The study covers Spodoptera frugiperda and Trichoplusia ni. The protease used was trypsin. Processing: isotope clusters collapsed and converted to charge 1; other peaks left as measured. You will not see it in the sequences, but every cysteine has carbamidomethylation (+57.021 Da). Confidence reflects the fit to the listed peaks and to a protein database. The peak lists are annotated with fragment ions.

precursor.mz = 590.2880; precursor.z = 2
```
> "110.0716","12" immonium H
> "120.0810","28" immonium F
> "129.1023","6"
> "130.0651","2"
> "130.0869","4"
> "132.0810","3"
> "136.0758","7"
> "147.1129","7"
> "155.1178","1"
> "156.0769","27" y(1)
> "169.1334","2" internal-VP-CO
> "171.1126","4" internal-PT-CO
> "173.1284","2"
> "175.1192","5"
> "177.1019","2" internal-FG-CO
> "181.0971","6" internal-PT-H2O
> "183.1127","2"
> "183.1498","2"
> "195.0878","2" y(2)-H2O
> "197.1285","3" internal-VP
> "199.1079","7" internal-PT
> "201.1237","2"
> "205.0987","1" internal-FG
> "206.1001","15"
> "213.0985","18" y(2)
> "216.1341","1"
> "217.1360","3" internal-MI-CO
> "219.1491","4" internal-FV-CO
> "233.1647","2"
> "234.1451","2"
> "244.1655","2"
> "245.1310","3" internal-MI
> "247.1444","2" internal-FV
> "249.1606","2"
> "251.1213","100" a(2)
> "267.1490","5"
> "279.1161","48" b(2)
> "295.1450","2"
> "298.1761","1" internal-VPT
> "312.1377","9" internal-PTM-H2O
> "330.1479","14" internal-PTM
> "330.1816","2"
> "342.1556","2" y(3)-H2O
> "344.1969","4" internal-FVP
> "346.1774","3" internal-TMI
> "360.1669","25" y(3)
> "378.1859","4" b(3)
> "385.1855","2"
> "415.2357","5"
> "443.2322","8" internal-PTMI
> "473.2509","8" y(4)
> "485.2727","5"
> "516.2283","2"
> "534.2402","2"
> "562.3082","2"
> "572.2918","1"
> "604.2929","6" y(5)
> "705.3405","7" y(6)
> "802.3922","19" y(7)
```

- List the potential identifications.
    MFVPTMIFGH, secure

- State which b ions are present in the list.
  b2 and b3.

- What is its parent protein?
  DNA topoisomerase 2 (LOC118272495, A0A2H1VFE3, Spodoptera frugiperda), residues 142 to 151.

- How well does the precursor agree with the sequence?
  The calculated value is m/z 590.2881, and the resulting error is -0.2 ppm.